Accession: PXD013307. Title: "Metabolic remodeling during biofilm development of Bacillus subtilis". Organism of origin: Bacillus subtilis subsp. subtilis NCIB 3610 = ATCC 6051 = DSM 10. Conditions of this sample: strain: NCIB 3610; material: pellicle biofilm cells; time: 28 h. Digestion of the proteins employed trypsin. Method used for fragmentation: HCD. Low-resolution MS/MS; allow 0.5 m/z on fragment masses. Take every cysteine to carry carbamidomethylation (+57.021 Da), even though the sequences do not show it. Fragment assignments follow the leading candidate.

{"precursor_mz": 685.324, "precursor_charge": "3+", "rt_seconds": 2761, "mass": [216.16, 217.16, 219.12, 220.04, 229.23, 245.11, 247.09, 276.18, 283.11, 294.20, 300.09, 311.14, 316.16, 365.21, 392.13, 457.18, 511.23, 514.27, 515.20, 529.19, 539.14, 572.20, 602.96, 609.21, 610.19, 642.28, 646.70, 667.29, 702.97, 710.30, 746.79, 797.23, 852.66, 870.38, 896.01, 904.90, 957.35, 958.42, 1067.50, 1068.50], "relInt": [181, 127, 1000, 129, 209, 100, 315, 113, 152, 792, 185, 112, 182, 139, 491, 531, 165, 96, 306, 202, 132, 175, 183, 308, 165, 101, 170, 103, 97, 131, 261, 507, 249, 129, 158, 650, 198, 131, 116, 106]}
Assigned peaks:
294.20 y2 +FK
365.21 y3 +A
609.21 y5 +PF
710.30 y6 +T
1067.50 y9 +EDI
602.96 y10²⁺ +H
646.70 y11²⁺ +S
702.97 y12²⁺ +L
746.79 y13²⁺ +S
797.23 y14²⁺ +T
904.90 y16²⁺ +SQ
247.09 b2 +DM
276.18 y2-H2O
316.16 b3-H2O
219.12 a2
610.19 y5 isotope
Assignment: DMSQTSLSHEDITPFAFK
How sure: 0.50
Next best: DMSQTSISHEDITPFAFK [0.50]
The I/L forms fit the peaks equally well.
Precursor neutral mass: 2052.950 Da